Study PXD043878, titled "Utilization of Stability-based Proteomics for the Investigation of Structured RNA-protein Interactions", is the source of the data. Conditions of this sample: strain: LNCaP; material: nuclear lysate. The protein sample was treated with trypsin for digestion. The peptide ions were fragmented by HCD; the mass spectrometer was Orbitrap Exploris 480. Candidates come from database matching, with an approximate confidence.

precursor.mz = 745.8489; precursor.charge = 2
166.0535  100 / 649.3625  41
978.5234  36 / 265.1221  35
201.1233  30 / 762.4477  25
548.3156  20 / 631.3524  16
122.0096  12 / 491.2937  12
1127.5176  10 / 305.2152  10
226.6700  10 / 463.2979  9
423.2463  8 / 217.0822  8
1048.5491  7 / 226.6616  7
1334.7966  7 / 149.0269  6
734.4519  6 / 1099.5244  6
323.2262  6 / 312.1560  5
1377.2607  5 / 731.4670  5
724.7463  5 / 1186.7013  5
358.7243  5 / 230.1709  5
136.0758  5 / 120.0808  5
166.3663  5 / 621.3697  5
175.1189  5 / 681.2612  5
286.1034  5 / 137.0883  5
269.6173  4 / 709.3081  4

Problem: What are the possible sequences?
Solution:
  [TMTpro]-WGTLTDC[Methylthio]VVM[Oxidation]	99%

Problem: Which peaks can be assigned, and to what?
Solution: 166.0535: y_1, 649.3625: b_3, 978.5234: b_6, 265.1221: y_2, 201.1233: y_2-CH4SO, 762.4477: b_4, 548.3156: b_2, 631.3524: b_3-H2O, 491.2937: b_1, 1127.5176: b_7, 305.2152: intact tag, 463.2979: a_1, 217.0822: internal TD, 734.4519: a_4, 1099.5244: a_7, 621.3697: a_3